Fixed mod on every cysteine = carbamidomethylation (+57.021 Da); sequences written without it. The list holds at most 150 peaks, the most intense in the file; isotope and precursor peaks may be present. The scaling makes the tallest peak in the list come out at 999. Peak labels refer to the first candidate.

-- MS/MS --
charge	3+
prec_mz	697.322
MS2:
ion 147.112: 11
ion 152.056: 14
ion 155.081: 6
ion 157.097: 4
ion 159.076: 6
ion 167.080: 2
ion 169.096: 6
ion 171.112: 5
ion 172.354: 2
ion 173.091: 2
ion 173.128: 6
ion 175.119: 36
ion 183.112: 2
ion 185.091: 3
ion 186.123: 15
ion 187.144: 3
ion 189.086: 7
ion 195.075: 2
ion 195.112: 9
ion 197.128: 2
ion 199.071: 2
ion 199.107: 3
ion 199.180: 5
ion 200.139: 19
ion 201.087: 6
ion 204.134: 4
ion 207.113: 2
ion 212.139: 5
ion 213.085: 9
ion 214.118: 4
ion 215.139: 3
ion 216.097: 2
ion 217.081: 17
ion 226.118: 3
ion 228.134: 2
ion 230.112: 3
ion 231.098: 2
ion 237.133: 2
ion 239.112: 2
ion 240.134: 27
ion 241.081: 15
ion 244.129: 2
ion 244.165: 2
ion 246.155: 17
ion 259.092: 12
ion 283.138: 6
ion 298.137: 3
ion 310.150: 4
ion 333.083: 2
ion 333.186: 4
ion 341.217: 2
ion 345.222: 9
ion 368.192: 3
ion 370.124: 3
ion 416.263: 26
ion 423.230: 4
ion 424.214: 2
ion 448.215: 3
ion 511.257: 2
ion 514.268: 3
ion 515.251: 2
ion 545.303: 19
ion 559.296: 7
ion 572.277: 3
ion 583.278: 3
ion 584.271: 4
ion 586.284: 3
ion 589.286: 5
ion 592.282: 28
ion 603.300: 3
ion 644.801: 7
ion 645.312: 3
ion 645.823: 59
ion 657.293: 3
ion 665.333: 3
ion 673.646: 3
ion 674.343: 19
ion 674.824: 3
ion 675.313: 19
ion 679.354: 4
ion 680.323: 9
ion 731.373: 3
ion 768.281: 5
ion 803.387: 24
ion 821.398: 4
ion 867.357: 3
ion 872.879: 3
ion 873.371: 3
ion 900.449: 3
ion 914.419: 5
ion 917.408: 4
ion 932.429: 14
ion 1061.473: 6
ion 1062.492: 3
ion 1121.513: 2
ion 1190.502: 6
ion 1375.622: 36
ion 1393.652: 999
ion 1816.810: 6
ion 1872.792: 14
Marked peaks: -
Top hit: unassigned
Observed mass: 2088.944 Da

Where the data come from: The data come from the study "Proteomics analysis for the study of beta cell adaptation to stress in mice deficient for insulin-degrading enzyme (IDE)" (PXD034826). The biological source of the sample is Mus musculus. Sample details: strain: NOD; material: pancreatic islets. Digestion enzyme: trypsin. The instrument used was timsTOF. Processing: isotope clusters collapsed and converted to charge 1; other peaks left as measured.